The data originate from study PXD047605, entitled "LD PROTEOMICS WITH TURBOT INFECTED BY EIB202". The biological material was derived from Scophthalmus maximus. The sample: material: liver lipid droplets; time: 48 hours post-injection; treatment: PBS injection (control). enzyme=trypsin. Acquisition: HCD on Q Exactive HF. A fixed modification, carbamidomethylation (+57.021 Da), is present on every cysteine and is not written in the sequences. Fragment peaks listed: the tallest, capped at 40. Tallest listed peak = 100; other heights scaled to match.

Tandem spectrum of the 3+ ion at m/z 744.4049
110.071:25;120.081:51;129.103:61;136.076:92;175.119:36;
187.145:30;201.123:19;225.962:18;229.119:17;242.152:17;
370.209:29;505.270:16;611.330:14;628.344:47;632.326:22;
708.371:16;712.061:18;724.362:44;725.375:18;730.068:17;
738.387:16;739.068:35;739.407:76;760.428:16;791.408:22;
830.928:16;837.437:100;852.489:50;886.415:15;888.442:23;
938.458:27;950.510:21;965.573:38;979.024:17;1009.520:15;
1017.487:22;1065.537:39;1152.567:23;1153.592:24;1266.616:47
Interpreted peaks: {"y6": 724.362, "y7 +I": 837.437, "y8 +I": 950.510, "y9 +D": 1065.537, "y10 +S": 1152.567, "y11 +N": 1266.616, "b5++": 242.152, "b7 +QQ": 739.407, "b7++": 370.209, "b8 +L": 852.489, "b9 +L": 965.573, "y1-H2O": 129.103, "b12-H2O++": 632.326, "precursor-H2O+++": 738.387, "internal DI-CO": 201.123, "internal DI": 229.119, "Imm-F": 120.081}
First choice: KPVSAQQLLNSDIIDVDTFK 0.90
Calculated monoisotopic mass: 2230.1845 Da
Mass error: +3.7 ppm
Matched intensity: 54%
Protein match: Epiplakin-like (A0A8D3CZX9)
Location: 912-931
Measured neutral mass: 2230.193 Da